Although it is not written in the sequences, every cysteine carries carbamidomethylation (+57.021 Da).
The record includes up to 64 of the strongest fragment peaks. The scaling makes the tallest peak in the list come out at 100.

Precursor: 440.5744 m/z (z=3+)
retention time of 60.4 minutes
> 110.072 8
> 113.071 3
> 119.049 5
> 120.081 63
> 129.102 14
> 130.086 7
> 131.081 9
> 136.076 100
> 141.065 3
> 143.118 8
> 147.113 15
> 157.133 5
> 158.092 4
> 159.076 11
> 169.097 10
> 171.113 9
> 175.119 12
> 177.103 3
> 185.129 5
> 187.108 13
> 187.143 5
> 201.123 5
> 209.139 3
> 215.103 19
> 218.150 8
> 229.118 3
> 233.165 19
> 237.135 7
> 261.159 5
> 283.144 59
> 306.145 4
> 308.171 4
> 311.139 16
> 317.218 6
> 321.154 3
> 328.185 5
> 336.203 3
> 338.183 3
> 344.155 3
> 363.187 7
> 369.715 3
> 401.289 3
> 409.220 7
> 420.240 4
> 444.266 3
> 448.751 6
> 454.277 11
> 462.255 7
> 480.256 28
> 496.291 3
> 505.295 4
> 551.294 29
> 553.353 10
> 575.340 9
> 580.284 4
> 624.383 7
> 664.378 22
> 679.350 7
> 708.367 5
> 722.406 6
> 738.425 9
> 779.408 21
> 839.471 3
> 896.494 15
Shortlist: {"YFIGTNAVHVAK": "99%"}
Modified residues: none | Formula: C62H94N16O16 | Monoisotopic mass: 1318.7034 Da | Mass error: -1.5 ppm | Backbone bonds with an ion: 9 of 11 | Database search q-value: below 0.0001 | Taxon: Nematostella vectensis | Measured neutral mass: 1318.701 Da | Order not shown by the fragments: Y1-F2, A7-V8
Explained peaks: y1 +K (147.113); y2 +A (218.150); y3 +V (317.218); y4 +H (454.277); y6 +AV (624.383); y7 +N (738.425); y7²⁺ (369.715); y8 +T (839.471); y8²⁺ (420.240); y9 +G (896.494); y9²⁺ (448.751); y10²⁺ +I (505.295); b2 +YF (311.139); y1-H2O (129.102); y1-NH3 (130.086); y2-NH3 (201.123); y10-H2O²⁺ (496.291); a2 (283.144); GT-CO internal (131.081); GT-H2O internal (141.065); IG-CO internal (143.118); GT internal (159.076); IG internal (171.113); VH-CO internal (209.139); FI-CO internal (233.165); VH internal (237.135); FI internal (261.159); AVH internal (308.171); VHV internal (336.203); GTNA internal (344.155); H immonium (110.072); F immonium (120.081); Y immonium (136.076)
Apparently also in the isolation window: VDLAAAYR/2 at m/z 439.74, with y1 (175.119); b2 (215.103); b3 (328.185); y2 (338.183); y3 (409.220); y4 (480.256); y5 (551.294); y6 (664.378); y7 (779.408)

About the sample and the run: Origin (species): Nematostella vectensis. Protein cleavage by trypsin. These are HCD spectra acquired on Q Exactive.